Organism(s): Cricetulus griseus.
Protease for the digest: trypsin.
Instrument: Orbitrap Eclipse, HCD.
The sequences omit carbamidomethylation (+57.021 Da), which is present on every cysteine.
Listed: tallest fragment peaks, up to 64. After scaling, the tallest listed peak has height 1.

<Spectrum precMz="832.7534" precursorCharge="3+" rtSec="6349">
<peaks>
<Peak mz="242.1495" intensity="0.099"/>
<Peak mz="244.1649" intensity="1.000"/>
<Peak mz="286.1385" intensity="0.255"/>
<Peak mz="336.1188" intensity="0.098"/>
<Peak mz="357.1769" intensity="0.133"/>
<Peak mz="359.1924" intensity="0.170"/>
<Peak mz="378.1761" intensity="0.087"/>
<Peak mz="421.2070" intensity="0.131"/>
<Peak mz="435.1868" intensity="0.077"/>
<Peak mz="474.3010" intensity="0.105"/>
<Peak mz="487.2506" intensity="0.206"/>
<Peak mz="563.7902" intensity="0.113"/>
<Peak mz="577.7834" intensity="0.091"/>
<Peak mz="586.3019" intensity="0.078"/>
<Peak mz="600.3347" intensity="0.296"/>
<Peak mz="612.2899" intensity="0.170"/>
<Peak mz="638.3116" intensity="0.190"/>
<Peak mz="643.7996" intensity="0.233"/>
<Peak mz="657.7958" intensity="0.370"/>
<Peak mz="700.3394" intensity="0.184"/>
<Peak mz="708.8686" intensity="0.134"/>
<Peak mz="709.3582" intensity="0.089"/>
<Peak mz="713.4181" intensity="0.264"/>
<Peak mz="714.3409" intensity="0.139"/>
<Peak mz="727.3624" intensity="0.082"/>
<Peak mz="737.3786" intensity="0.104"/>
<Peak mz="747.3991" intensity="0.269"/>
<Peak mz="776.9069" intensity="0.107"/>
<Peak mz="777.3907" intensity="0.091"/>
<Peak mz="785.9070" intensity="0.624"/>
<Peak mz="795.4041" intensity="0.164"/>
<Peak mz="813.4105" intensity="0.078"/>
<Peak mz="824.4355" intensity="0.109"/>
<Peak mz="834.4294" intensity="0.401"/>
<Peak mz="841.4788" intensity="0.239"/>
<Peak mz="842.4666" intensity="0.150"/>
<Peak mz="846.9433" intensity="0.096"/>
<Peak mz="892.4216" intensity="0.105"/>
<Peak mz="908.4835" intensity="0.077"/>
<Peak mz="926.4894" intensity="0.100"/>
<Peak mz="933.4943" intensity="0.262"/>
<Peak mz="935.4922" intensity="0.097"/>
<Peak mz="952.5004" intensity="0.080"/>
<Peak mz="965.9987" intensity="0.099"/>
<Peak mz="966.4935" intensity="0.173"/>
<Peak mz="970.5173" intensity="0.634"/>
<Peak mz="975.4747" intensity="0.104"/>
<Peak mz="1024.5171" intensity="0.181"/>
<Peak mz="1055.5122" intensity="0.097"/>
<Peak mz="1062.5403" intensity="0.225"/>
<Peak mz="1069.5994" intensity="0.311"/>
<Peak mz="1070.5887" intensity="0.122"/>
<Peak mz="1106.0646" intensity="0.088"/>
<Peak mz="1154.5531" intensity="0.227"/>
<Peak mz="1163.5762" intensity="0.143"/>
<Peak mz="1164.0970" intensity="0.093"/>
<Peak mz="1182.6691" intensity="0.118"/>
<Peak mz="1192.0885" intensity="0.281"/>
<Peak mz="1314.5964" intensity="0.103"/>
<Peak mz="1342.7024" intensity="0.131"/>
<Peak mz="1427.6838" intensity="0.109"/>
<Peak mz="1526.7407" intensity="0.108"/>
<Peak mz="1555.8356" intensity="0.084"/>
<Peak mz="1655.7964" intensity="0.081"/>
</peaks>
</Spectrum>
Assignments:
y(2)	244.1649
b(3)	286.1385
GDY internal	336.1188
y(3)	359.1924
GDYV internal	435.1868
y(4)	487.2506
b(11)^2	577.7834
y(5)	600.3347
b(12)^2	657.7958
y(6)	713.4181
b(13)^2	714.3409
y(7)	841.4788
y(15)^2	846.9433
b(16)^2	892.4216
y(8)-18	952.5004
y(17)-18^2	965.9987
y(17)-17^2	966.4935
y(8)	970.5173
y(9)	1069.5994
y(19)^2	1106.0646
b(11)	1154.5531
y(20)^2	1163.5762
y(10)	1182.6691
y(21)^2	1192.0885
b(12)	1314.5964
y(11)	1342.7024
b(13)	1427.6838
b(14)	1526.7407
y(14)	1555.8356
b(15)	1655.7964
Proposed peptide: IGDYVQQHGGVCLVEQLLQDPK
Reliability: very high
Competing matches: nothing close
Calculated mass: 2495.2479 Da
Error: -3.8 ppm
Explained intensity: 54%
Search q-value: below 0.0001
Measured neutral mass: 2495.238 Da
Residues the ladder does not order: Y4-Q7, G9-V11, P21-K22
Another precursor seems to contribute: LQDGQALSIPGPGSLEVSGTDSIVR (3+, m/z 832.76): b(2) 242.1495, b(3) 357.1769, y(4) 474.3010, y(7) 747.3991, b(8) 813.4105, y(8) 834.4294, b(9) 926.4894, y(9) 933.4943, y(10) 1062.5403